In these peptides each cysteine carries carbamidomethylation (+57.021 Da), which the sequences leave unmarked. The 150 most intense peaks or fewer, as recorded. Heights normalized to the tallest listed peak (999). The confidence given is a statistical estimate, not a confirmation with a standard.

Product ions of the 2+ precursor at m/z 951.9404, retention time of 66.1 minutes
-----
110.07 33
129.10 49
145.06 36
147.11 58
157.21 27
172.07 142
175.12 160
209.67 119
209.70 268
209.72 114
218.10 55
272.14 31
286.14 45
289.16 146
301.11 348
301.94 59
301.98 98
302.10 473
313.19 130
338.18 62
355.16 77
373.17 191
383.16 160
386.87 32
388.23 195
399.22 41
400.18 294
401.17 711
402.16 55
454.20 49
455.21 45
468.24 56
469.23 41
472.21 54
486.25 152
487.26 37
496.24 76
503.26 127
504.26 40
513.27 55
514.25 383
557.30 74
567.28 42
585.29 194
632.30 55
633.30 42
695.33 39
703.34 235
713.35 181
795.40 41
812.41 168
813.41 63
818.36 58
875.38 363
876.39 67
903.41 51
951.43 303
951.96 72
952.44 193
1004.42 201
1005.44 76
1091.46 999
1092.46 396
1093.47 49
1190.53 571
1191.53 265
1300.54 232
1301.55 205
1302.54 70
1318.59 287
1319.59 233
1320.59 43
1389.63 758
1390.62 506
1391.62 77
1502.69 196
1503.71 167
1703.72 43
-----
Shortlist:
1. N[+0.9840]GEVIAQVSEGDAEDVNR, probability 0.95
Modifications: deamidation on N1
Explained intensity: 73%
Backbone bonds with an ion: 15 of 17
Observed mass: 1901.866 Da
Annotated peaks: 1091.46 [y10], 1389.63 [y13], 401.17 [b4], 1190.53 [y11], 1390.62 [y13 isotope], 302.10 [b3], 1092.46 [y10 isotope], 514.25 [b5], 875.38 [y8], 1318.59 [y12], 1191.53 [y11 isotope], 703.34 [y6], 1319.59 [y12 isotope], 1004.42 [y9], 1502.69 [y14], 388.23 [y3], 585.29 [b6], 373.17 [a4], 713.35 [b7], 812.41 [b8], 1503.71 [y14 isotope], 383.16 [b4-H2O], 175.12 [y1], 486.25 [a5], 289.16 [y2], 313.19 [int. IAQ], 503.26 [y4], 1391.62 [y13 2nd isotope], 496.24 [b5-H2O], 557.30 [a6], 876.39 [y8 isotope], 813.41 [b8 isotope], 818.36 [y7], 632.30 [y5], 1093.47 [y10 2nd isotope], 286.14 [int. GEV], 1320.59 [y12 2nd isotope], 567.28 [b6-H2O], 633.30 [y5 isotope], 504.26 [y4 isotope], 695.33 [b7-H2O], 487.26 [a5 isotope], 145.06 [a2], 272.14 [y2-NH3]

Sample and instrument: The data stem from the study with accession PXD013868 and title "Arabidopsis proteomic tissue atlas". Sample: Arabidopsis thaliana. Sample conditions: strain: Columbia-0; genotype: wild type. The protease here was trypsin. MS/MS on Q Exactive HF, fragmentation by HCD.